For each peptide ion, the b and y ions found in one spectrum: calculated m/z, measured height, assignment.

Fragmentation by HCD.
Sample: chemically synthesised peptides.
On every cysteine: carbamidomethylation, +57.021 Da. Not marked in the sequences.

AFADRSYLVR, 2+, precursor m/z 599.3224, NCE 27
175.119=66% = y1; 219.113=19% = b2;
274.187=4% = y2; 290.150=4% = b3;
387.271=3% = y3; 397.238=100% = y6^2;
406.190=1% = b7^2; 454.751=3% = y7^2;
462.732=3% = b8^2; 490.270=3% = y8^2;
550.335=4% = y4; 561.278=7% = b5;
563.804=2% = y9^2; 637.367=15% = y5;
648.310=2% = b6; 811.373=7% = b7;
924.457=19% = b8; 1023.526=34% = b9

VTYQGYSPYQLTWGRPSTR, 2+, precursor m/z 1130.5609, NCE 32
175.119=57% = y1; 201.123=18% = b2;
276.167=16% = y2; 460.251=100% = y4;
549.267=13% = b5; 731.383=29% = y12^2;
774.900=15% = y13^2; 859.453=25% = y7;
884.942=18% = y15^2; 948.971=23% = y16^2;
949.465=28% = b16^2; 960.501=10% = y8;
1030.503=32% = y17^2

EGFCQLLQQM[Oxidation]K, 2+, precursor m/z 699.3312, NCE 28
147.113=23% = y1; 187.071=20% = b2;
294.148=43% = y2; 332.178=1% = y5^2;
334.140=13% = b3; 422.207=44% = y3;
452.750=2% = y7^2; 494.170=11% = b4;
532.765=35% = y8^2; 550.265=83% = y4;
606.299=16% = y9^2; 622.229=9% = b5;
634.810=2% = y10^2; 663.349=100% = y5;
735.313=14% = b6; 776.433=56% = y6;
848.397=8% = b7; 904.492=29% = y7;
976.456=4% = b8; 1064.523=23% = y8;
1104.514=2% = b9; 1211.591=2% = y9;
1251.550=2% = b10; 1268.613=1% = y10

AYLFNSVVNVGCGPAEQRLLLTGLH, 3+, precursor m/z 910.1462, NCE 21
156.077=9% = y1; 235.108=44% = b2;
269.161=1% = y2; 326.182=4% = y3;
348.192=57% = b3; 427.230=3% = y4;
495.260=15% = b4; 525.825=3% = y9^2;
540.314=2% = y5; 590.346=3% = y10^2;
609.303=8% = b5; 674.391=3% = y12^2;
696.335=7% = b6; 702.902=13% = y13^2;
782.917=9% = y14^2; 795.404=22% = b7;
811.428=66% = y15^2; 860.962=15% = y16^2;
894.472=7% = b8; 917.983=65% = y17^2;
967.517=100% = y18^2; 1008.515=3% = b9;
1017.052=34% = y19^2; 1060.568=38% = y20^2;
1095.062=1% = b20^2; 1107.583=9% = b10;
1117.589=52% = y21^2; 1164.605=1% = b11;
1191.123=40% = y22^2; 1202.128=1% = b22^2;
1247.665=11% = y23^2; 1287.181=1% = b24^2;
1324.635=1% = b12; 1621.848=1% = y15

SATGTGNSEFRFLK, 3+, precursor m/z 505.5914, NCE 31
147.113=35% = y1; 159.076=52% = b2;
204.136=3% = y3^2; 260.124=8% = b3;
260.197=10% = y2; 355.721=5% = y5^2;
407.265=2% = y3; 420.242=3% = y6^2;
520.780=4% = y8^2; 549.291=28% = y9^2;
599.814=33% = y10^2; 628.325=69% = y11^2;
678.849=100% = y12^2; 714.367=8% = y13^2;
839.477=6% = y6; 926.509=11% = y7;
1040.552=3% = y8; 1097.574=5% = y9

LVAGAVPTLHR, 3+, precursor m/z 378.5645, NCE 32
156.593=1% = y2^2; 175.119=14% = y1;
213.160=11% = b2; 263.658=1% = y4^2;
284.197=1% = b3; 312.178=28% = y2;
312.185=28% = y5^2; 341.218=1% = b4;
361.719=1% = y6^2; 412.255=2% = b5;
425.262=9% = y3; 425.748=1% = y8^2;
511.324=1% = b6; 526.310=15% = y4;
623.362=100% = y5; 722.431=4% = y6;
793.468=2% = y7; 850.489=4% = y8;
921.526=1% = y9

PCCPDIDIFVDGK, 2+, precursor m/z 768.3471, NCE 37
147.113=18% = y1; 204.134=56% = y2;
258.091=100% = b2; 319.161=60% = y3;
418.121=46% = b3; 418.230=31% = y4;
565.298=41% = y5; 630.201=17% = b5;
678.382=19% = y6; 743.285=4% = b6;
793.409=13% = y7; 858.312=29% = b7;
906.493=5% = y8; 1021.520=5% = y9;
1118.573=21% = y10; 1278.604=4% = y11

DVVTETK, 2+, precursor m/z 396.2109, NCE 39
147.113=100% = y1; 215.103=18% = b2;
248.160=39% = y2; 377.203=6% = y3;
478.251=18% = y4; 577.319=11% = y5